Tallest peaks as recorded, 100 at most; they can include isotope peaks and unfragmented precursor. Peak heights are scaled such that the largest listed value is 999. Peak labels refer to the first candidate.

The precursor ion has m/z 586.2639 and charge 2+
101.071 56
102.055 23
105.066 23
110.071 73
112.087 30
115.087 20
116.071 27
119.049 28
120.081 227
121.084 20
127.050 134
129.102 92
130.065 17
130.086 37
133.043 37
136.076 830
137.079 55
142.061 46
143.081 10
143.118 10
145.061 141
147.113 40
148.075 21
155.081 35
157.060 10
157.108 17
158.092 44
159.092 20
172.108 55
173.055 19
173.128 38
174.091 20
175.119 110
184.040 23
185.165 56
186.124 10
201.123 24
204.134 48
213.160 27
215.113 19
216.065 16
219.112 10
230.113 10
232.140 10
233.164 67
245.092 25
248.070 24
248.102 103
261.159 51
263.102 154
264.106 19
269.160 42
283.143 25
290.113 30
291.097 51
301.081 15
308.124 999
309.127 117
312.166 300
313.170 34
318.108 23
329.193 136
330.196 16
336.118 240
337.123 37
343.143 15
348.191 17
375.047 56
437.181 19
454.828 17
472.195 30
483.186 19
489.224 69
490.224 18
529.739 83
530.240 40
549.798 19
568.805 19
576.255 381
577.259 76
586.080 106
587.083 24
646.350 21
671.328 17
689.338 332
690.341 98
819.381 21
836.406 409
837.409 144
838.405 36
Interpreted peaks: 175.119 y1 +R | 232.140 y2 +G | 329.193 y3 +P | 489.224 y4 +C[+57.0215] | 576.255 y5 +S | 689.338 y6 +I | 836.406 y7 +F | 173.055 b1 +[+57.0215]-D | 336.118 b2 +Y | 483.186 b3 +F | 157.108 y1-18 | 158.092 y1-17 | 215.113 y2-17 | 312.166 y3-17 | 472.195 y4-17 | 671.328 y6-18 | 819.381 y7-17 | 318.108 b2-18 | 145.061 a1 | 308.124 a2 | 155.081 int(PG) | 173.128 int(IS-28) | 201.123 int(IS) | 233.164 int(FI-28) | 248.070 int(SC[+57.0215]) | 261.159 int(FI) | 348.191 int(FIS) | 112.087 immonium R-17 | 120.081 immonium F | 133.043 immonium C(cam) | 136.076 immonium Y | 121.084 immonium F isotope | 137.079 immonium Y isotope | 309.127 a2 isotope | 313.170 y3-17 isotope | 330.196 y3 isotope | 337.123 b2 isotope | 490.224 y4 isotope | 577.259 y5 isotope | 690.341 y6 isotope | 837.409 y7 isotope | 838.405 y7 2nd isotope
Hits:
  [+57.0215]-DYFISC[+57.0215]PGR | 0.75
  D[+57.0215]YFISC[+57.0215]PGR | 0.15
The fragments leave the site open.
Source protein: Hemopexin (Hpx, P20059) | Residues: 225-233 | Organism: Rattus norvegicus | Neutral mass: 1170.513 Da

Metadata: The sample analysed here came from Rattus norvegicus. Proteins were subjected to digestion with trypsin.